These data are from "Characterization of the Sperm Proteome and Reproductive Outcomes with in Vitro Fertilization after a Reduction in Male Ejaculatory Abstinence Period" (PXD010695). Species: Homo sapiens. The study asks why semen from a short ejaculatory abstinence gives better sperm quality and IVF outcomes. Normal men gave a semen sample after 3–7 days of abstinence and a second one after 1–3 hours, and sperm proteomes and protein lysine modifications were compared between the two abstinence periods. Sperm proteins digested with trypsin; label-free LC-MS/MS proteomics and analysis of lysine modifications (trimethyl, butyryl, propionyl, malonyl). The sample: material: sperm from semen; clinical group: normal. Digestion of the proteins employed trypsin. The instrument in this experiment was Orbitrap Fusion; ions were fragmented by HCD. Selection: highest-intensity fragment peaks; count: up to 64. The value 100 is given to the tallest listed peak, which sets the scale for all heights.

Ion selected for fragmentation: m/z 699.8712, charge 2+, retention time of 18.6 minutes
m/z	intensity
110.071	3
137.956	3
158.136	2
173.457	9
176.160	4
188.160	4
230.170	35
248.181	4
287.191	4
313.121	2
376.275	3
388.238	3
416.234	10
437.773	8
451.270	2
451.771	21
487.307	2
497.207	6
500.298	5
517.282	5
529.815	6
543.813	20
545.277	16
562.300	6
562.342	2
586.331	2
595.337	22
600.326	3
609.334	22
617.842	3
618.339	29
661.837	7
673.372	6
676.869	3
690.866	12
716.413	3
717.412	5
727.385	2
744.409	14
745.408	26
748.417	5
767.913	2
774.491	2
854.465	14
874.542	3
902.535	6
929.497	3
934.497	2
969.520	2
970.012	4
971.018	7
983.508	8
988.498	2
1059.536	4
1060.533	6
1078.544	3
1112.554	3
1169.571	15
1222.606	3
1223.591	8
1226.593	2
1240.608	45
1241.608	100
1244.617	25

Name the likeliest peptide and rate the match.
(tmt)-GEEK(tmt)PSMY
Est. probability: 99%

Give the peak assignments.
tag ion (230.170), b1 (287.191), y2 (313.121), a2 (388.238), b2 (416.234), b4^2+ (451.771), y4 (497.207), b5^2+ (500.298), a3 (517.282), b6^2+ (543.813), b3 (545.277), b7-H2O^2+ (600.326), b7^2+ (609.334), p-H2O^2+ (690.866), y5 (854.465), a4 (874.542), b4 (902.535), y6 (983.508), y7 (1112.554)

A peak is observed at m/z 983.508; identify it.
Identity of m/z 983.508: y6 - the last 6 residues (EKPSMY), charge 1+.

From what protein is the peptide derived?
Proteasome activator complex subunit 2 (PSME2, Q9UL46), residues 232 to 239.